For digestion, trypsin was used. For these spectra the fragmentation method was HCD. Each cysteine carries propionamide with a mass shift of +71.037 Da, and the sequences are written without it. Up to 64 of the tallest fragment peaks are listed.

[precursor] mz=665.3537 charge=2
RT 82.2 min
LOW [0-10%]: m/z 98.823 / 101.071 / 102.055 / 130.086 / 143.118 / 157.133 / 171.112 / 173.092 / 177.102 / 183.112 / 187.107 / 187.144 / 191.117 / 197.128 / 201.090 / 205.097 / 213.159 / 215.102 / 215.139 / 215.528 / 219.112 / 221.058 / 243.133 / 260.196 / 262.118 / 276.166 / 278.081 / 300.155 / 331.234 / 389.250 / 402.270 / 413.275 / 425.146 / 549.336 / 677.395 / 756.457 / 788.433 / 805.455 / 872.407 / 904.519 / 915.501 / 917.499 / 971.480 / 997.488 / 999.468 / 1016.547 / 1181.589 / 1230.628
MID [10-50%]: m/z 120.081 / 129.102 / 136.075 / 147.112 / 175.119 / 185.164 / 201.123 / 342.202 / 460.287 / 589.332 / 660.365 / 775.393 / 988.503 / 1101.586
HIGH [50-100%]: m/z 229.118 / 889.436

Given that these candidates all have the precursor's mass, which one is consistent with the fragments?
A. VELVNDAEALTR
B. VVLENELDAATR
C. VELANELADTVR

A

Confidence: near certain
Peak assignments:
175.119 → y1
276.166 → y2
389.250 → y3
460.287 → y4
589.332 → y5
660.365 → y6
775.393 → y7
889.436 → y8
988.503 → y9
1101.586 → y10
1230.628 → y11
229.118 → b2
342.202 → b3
872.407 → y8-NH3
971.480 → y9-NH3
201.123 → a2
185.164 → internal LV-CO
187.144 → internal LT-CO
197.128 → internal LT-H2O
213.159 → internal LV
215.139 → internal LT
243.133 → internal EL
102.055 → E immonium